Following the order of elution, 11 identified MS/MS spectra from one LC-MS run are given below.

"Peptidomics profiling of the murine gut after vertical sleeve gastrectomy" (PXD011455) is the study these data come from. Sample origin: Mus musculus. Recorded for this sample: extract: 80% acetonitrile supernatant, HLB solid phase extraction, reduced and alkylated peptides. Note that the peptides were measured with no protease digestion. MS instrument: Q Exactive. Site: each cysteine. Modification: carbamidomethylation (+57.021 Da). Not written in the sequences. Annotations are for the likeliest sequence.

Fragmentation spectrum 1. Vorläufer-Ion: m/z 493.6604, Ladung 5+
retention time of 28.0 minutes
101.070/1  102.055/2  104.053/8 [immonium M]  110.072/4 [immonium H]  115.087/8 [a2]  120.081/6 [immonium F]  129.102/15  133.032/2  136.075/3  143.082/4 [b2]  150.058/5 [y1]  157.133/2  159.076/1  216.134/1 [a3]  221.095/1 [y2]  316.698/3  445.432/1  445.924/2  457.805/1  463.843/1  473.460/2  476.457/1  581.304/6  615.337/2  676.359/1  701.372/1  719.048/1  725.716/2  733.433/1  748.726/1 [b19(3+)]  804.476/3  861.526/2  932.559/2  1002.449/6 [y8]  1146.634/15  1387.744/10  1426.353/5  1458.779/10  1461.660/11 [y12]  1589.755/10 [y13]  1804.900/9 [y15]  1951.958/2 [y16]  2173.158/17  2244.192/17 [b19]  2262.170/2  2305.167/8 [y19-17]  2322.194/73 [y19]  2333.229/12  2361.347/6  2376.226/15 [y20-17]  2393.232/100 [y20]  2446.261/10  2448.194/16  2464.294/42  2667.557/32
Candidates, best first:
  AATRLFSKKSCIVHRMNKDAM (prob. 0.90)

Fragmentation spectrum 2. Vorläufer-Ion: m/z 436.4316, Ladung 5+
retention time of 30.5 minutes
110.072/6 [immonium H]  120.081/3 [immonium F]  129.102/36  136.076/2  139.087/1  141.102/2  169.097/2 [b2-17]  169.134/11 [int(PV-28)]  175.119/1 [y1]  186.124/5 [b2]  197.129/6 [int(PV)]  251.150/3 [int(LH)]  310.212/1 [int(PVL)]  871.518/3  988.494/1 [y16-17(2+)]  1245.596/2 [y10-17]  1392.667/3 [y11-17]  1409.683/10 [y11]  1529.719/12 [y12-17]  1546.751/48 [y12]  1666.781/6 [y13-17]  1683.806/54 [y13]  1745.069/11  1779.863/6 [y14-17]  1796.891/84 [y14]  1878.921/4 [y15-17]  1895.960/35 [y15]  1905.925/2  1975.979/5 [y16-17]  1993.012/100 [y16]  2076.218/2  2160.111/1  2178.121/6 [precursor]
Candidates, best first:
  GKPVLHHFNARGRMECIR (prob. 0.90)

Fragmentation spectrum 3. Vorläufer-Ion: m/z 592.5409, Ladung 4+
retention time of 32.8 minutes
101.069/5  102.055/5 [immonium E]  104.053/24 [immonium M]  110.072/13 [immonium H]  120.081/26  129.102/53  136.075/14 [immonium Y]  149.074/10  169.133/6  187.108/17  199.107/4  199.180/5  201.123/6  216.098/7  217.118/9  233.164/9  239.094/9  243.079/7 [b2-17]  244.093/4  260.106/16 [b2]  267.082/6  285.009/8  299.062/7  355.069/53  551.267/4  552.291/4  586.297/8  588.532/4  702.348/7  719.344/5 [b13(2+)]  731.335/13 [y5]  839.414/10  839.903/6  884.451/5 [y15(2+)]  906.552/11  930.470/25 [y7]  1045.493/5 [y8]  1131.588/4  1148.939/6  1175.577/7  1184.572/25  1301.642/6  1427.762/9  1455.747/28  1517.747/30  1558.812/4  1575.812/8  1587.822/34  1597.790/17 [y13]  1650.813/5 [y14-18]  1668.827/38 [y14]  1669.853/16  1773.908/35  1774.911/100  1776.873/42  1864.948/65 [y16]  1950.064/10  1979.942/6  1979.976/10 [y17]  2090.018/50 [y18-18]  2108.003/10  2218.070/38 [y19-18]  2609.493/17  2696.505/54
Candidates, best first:
  MQQDPVASSHKIDAKTYREY (prob. 0.90)

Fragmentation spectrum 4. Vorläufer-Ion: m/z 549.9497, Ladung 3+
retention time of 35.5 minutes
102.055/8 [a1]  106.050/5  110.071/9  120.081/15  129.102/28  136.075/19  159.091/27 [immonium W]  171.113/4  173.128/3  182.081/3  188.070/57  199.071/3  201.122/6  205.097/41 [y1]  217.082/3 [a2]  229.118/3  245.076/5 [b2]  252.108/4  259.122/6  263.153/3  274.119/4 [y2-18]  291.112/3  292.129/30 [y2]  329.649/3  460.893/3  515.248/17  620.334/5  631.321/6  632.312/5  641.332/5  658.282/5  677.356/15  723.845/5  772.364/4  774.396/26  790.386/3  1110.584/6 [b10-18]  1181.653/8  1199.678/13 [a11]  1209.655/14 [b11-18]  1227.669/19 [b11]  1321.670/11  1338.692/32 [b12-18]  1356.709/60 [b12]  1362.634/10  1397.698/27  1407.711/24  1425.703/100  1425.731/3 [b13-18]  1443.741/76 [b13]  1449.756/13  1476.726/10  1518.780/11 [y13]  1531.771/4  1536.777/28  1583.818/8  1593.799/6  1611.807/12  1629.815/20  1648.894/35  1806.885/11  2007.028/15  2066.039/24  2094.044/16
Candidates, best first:
  EDIARKSKAEVESW (prob. 0.90)

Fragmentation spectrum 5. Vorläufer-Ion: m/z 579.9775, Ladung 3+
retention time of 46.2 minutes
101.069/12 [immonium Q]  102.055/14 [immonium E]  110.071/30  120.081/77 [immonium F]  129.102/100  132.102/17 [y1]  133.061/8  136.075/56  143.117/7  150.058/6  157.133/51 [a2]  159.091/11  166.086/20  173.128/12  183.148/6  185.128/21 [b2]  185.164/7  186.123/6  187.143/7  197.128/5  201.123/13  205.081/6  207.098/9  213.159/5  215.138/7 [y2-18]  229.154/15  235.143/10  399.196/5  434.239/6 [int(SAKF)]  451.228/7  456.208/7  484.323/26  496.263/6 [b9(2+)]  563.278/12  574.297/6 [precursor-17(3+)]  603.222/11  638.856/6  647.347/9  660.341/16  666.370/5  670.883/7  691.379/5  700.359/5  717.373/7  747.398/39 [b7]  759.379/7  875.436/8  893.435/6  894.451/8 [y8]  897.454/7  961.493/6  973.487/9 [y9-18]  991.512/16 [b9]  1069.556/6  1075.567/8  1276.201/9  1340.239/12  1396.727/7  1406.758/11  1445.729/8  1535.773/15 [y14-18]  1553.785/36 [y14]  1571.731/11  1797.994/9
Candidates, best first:
  ALSAKFEPFSNKGQTL (prob. 0.90)

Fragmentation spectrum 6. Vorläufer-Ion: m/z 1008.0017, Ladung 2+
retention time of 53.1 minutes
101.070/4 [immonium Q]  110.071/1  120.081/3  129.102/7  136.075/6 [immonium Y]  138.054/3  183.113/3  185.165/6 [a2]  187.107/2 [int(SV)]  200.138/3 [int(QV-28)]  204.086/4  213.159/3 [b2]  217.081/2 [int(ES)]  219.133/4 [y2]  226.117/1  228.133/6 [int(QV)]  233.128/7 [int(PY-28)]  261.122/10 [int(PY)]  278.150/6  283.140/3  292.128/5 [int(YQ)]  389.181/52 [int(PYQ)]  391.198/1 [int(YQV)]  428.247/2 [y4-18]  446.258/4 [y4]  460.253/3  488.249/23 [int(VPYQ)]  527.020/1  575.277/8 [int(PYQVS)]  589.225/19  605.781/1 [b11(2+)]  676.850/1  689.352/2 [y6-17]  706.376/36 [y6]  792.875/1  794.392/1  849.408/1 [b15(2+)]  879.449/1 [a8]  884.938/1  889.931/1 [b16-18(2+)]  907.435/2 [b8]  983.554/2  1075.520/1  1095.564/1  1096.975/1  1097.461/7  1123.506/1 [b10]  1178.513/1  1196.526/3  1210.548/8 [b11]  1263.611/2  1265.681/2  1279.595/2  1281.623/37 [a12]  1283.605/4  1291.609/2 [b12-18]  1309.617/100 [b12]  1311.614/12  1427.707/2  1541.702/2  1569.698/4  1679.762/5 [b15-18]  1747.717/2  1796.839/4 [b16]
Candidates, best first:
  IVGGYTCRESSVPYQVSL (prob. 0.90)

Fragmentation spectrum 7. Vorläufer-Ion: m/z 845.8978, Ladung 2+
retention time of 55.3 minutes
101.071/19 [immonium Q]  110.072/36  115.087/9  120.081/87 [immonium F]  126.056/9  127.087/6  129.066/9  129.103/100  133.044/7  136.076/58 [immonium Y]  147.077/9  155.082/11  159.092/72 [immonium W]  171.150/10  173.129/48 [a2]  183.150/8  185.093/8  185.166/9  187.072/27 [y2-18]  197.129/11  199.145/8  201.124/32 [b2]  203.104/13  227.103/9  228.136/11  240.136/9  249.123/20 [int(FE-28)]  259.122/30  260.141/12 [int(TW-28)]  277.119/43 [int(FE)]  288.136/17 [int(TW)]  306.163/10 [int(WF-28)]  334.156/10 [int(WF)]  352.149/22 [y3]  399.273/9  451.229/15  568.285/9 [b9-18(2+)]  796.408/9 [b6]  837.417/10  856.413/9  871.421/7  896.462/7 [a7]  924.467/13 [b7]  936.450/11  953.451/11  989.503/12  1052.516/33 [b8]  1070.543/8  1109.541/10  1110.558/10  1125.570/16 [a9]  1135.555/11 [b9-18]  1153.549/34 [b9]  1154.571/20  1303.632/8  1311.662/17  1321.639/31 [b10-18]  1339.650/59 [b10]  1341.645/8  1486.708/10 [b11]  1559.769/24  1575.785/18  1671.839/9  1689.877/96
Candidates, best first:
  TVFYREQQTWFEG (prob. 0.99)

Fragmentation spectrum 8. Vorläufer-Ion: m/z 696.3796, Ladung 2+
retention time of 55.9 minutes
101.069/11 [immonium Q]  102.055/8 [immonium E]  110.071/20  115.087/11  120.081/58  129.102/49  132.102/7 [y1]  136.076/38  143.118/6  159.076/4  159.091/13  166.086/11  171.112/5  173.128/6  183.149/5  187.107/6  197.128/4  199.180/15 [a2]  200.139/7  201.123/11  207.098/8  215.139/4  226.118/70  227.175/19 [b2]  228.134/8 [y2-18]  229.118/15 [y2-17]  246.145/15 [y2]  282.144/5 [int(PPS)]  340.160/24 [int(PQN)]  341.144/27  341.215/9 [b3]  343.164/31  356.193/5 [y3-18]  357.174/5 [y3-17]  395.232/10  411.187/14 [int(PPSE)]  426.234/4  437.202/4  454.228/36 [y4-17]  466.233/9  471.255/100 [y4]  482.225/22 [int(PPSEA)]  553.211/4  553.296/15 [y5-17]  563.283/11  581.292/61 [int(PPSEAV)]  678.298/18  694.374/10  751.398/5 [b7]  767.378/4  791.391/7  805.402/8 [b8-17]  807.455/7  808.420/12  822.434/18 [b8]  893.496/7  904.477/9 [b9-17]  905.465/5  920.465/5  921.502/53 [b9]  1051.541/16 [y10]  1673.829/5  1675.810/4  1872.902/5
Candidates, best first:
  ILNPPSEAVPQNL (prob. 0.99)

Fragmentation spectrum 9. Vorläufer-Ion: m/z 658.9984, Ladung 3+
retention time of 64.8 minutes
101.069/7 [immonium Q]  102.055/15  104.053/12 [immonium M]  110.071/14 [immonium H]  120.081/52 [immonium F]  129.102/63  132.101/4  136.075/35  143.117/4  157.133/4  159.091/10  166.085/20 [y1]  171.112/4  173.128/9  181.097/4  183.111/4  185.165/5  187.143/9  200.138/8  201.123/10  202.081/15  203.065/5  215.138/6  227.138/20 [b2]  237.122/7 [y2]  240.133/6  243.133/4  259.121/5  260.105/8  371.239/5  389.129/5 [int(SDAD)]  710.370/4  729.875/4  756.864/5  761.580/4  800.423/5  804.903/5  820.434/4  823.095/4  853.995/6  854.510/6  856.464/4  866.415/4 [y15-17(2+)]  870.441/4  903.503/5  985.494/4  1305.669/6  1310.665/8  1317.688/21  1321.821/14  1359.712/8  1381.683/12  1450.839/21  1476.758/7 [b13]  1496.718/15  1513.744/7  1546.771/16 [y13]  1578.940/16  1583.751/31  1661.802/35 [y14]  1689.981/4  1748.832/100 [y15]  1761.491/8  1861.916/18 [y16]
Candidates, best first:
  [Acetyl]-ALSDADVQKQIKHMMAF (prob. 0.90)

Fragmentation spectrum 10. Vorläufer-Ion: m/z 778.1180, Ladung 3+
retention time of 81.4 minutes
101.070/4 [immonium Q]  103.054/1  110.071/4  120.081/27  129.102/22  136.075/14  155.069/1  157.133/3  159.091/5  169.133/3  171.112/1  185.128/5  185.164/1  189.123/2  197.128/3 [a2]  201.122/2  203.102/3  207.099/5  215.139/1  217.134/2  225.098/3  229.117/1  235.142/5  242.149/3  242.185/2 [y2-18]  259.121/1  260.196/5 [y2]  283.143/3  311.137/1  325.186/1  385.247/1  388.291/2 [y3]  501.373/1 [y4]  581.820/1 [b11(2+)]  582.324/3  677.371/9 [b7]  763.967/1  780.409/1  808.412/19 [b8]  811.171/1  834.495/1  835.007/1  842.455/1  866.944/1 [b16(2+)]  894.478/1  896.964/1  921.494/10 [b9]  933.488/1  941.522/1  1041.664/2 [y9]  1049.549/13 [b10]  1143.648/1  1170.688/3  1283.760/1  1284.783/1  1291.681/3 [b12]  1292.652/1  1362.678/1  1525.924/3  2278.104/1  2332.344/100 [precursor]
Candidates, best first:
  [Gln->pyro-Glu]-QLRAPGAMLQIEALQEVLKKL (prob. 0.99)

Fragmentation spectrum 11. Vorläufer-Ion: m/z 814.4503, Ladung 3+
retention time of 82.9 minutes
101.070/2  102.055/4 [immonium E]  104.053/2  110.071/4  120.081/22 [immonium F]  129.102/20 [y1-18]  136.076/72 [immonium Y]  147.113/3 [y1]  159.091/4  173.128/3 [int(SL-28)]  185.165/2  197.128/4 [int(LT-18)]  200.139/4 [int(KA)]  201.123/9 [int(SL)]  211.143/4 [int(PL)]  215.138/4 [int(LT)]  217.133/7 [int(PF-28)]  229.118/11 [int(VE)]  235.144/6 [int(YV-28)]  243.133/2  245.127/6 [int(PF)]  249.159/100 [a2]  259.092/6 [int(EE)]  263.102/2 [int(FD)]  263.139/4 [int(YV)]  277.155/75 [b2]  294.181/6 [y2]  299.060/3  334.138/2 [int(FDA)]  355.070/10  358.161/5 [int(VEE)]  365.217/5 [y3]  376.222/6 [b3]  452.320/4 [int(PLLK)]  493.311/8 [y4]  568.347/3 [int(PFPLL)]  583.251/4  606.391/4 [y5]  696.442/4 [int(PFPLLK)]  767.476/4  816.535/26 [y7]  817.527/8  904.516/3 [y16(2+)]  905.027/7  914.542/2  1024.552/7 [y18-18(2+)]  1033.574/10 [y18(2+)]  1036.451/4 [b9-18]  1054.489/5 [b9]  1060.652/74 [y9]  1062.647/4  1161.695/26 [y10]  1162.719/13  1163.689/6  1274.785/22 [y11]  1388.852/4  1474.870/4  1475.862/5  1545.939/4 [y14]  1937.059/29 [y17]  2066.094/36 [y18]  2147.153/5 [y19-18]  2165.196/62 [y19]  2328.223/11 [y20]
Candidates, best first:
  LYVEEFDASLLTPFPLLKAFK (prob. 0.99)